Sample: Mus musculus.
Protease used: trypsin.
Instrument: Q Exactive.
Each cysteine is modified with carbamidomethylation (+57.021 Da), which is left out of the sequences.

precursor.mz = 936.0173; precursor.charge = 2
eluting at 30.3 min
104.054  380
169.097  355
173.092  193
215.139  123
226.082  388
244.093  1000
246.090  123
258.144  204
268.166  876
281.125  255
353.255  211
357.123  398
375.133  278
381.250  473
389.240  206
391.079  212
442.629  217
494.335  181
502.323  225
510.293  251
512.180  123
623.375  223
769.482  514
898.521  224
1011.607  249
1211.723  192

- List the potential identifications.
  1) ENMATLTVLEPAVIIEK | 99%

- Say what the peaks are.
  104.054: Imm-M, 169.097: internal PA, 173.092: internal AT, 215.139: internal TL, 226.082: b2-H2O, 244.093: b2, 246.090: internal NM, 258.144: y2-H2O, 268.166: internal PAV, 357.123: b3-H2O, 375.133: b3, 381.250: internal PAVI, 389.240: y3, 494.335: internal PAVII, 502.323: y4, 623.375: internal PAVIIE, 769.482: y7, 898.521: y8, 1011.607: y9, 1211.723: y11

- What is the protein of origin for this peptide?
  Titin (Ttn, A2ASS6), residues 6581 to 6597.

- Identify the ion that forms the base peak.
  The peak at m/z 244.093 is the ion b2, which here means the first 2 residues (EN), charge 1+.

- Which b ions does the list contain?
  b2 and b3.